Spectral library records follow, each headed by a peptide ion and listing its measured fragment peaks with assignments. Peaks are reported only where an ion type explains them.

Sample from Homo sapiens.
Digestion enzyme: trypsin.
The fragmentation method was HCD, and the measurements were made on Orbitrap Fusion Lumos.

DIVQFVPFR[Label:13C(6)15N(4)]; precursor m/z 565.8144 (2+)
120.081,6 <F immonium>
185.128,10 <y1>
185.165,2 <int IV-CO>
201.124,93 <a2>
211.108,6 <b2-H2O>
213.161,1 <int IV>
217.134,1 <int PF-CO>
228.135,24 <int VQ>
229.119,53 <b2>
245.129,2 <int PF>
248.141,1 <int QF-CO>
276.135,3 <int QF>
310.177,2 <b3-H2O>
328.188,13 <b3>
332.197,2 <y2>
375.204,8 <int VQF>
402.226,1 <y6^2+>
428.250,5 <a4>
429.250,54 <y3>
443.249,1 <y7-NH3^2+>
456.246,5 <b4>
528.319,31 <y4>
575.323,1 <a5>
603.316,4 <b5>
675.387,100 <y5>
786.421,21 <y6-NH3>
803.445,90 <y6>
885.485,3 <y7-NH3>
902.513,49 <y7>
Match confidence: high